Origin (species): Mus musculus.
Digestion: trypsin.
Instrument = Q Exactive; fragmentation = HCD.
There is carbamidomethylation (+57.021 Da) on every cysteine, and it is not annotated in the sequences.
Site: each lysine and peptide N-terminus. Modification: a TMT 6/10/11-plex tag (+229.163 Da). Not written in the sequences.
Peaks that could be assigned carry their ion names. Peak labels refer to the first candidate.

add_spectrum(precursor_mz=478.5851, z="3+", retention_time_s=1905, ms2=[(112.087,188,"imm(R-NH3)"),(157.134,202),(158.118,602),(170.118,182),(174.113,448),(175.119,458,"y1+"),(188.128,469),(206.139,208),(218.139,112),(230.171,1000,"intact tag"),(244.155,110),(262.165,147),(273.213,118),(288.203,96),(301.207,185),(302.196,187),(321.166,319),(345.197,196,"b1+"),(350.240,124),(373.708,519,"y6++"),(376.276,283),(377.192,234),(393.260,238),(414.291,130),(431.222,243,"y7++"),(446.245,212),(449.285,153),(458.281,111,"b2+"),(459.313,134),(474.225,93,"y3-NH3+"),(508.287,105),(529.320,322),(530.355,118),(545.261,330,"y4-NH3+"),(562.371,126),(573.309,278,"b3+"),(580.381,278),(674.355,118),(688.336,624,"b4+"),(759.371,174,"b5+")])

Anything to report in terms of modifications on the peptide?
Modifications to report: none.

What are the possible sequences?
1. DLDDALACRR (99%)